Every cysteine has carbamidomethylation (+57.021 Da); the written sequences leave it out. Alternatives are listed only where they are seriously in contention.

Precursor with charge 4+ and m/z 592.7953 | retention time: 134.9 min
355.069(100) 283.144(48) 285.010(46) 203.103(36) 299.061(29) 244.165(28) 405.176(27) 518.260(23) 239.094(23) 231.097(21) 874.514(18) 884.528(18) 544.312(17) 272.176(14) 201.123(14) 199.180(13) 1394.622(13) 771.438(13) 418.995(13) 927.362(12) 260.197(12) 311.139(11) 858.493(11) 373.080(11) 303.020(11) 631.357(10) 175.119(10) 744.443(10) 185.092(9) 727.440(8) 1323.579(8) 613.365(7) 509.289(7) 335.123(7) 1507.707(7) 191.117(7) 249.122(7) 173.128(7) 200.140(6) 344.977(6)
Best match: TEAFGCHSIVVDGHNIEELLK (very likely, 90%)
Modifications: only the fixed ones; Elemental formula: C103H162N28O34S; Monoisotopic mass: 2367.1529 Da; Precursor mass error: -0.3 ppm; Matched intensity: 14%; Order not fixed by the main ion series: T1-E2, A3-H14, E17-L19, L20-K21
Labelled peaks:
260.20	y2
631.36	y5
744.44	y6
858.49	y7
231.10	b2
203.10	a2

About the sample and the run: Sample species: Schistosoma mansoni. Recorded for this sample: material: male head; time: adult, 45 days after mouse infection; sex: male. Proteolytic enzyme: trypsin.